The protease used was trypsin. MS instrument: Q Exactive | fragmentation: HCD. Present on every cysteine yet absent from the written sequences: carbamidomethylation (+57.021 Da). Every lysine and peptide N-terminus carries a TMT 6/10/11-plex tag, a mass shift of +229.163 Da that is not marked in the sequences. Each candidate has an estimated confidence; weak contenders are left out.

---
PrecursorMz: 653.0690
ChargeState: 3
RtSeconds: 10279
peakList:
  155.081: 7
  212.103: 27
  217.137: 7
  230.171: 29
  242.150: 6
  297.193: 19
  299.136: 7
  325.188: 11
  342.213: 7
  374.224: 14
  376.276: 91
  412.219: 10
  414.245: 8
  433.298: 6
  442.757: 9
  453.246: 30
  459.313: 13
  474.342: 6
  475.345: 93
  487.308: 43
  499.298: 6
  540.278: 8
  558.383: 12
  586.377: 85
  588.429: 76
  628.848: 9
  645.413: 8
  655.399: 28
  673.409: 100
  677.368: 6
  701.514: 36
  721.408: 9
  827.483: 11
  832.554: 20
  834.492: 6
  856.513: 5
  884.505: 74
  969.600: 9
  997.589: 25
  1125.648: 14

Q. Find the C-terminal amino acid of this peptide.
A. Lysine [K].

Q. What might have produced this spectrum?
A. GSLVSPGGLQMLLVK (99%)

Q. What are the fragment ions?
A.
155.081	int PG
212.103	int PGG
230.171	cleaved tag
242.150	int LQ
299.136	int SPGG
325.188	int PGGL
374.224	b2
376.276	y1
453.246	int PGGLQ
459.313	a3
475.345	y2
487.308	b3
558.383	a4
586.377	b4
588.429	y3
645.413	a5
655.399	b5-18
673.409	b5
701.514	y4
827.483	b7
832.554	y5
856.513	a8
884.505	b8
969.600	a9
997.589	b9
1125.648	b10